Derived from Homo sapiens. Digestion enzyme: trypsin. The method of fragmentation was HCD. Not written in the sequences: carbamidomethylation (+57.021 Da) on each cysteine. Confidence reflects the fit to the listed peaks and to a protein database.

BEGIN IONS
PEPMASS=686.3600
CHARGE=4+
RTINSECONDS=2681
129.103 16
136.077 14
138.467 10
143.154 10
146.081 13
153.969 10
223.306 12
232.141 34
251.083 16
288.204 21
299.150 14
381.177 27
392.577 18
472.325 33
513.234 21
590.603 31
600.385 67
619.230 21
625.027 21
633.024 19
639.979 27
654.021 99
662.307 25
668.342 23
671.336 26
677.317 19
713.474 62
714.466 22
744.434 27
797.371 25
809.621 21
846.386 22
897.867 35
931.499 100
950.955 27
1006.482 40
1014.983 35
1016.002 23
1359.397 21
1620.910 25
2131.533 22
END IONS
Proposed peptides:
* EEAEKPVPPASHRDEDLQLQLALR picked at isotope +1 [0.90]
Molecular formula: C118H193N35O40
Theoretical neutral mass: 2740.4144 Da
Explained intensity: 33%
Backbone bonds with an ion: 6 of 23
Protein match: Epsin-3 (EPN3, Q9H201)
Location: 223-246
Species: Homo sapiens
Fragment ions: 288.20 -> y2, 472.33 -> y4, 600.39 -> y5, 713.47 -> y6, 931.50 -> y16 2+, 950.96 -> b17 2+, 1006.48 -> b18-NH3 2+, 1014.98 -> b18 2+